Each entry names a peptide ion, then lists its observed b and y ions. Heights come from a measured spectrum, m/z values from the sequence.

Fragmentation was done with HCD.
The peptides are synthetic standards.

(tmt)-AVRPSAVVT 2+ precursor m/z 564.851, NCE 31
1009.636,0.030 b8
910.567,0.120 b7
828.494,0.030 y8
811.499,0.020 b6
573.324,0.020 y6
505.321,1.000 b8++
455.787,0.550 b7++
406.253,0.090 b6++
400.276,0.020 b2
389.239,0.030 y4
370.734,0.030 b5++
301.207,0.040 b1
219.134,0.100 y2
120.066,0.060 y1

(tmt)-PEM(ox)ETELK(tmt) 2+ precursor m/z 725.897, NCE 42
1075.518,0.030 b7
962.434,0.040 b6
848.493,0.230 y5
833.391,0.040 b5
732.344,0.040 b4
719.450,0.430 y4
618.402,0.470 y3
603.301,0.030 b3
489.360,0.750 y2
456.266,0.960 b2
376.276,1.000 y1
327.223,0.050 b1

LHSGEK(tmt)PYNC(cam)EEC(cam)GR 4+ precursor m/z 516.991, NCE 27
924.330,0.030 y7
810.287,0.130 y6
772.872,0.030 b11++
708.351,0.070 b10++
650.256,0.260 y5
628.335,0.270 b9++
571.314,0.310 b8++
521.214,0.730 y4
489.782,0.140 b7++
472.569,0.060 b10+++
441.256,1.000 b6++
419.226,0.080 b9+++
405.647,0.120 y6++
392.171,0.370 y3
326.857,0.060 b7+++
251.150,0.250 b2
232.140,0.170 y2
175.119,0.050 y1

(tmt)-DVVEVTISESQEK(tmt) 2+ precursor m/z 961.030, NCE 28
1378.726,0.333 y10
1249.684,0.333 y9
1150.615,0.667 y8
1049.568,0.333 y7
985.577,0.333 b7
936.484,1.000 y6
872.493,0.333 b6
771.445,1.000 b5
720.409,0.333 y4
672.377,1.000 b4
543.334,0.667 b3
444.266,0.667 b2
376.276,0.667 y1
345.197,0.667 b1

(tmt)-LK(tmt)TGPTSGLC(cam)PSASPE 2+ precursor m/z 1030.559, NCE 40
1473.850,0.030 b10
1313.819,0.100 b9
1200.735,0.150 b8
1143.714,0.040 b7
1056.682,0.050 b6
858.581,0.120 b4
829.471,0.050 b12++
801.560,0.140 b3
737.429,0.370 b10++
700.512,0.250 b2
657.413,0.410 b9++
600.871,0.830 b8++
587.267,0.040 y6
343.254,0.100 b1
332.145,0.140 y3
245.113,1.000 y2
148.060,0.030 y1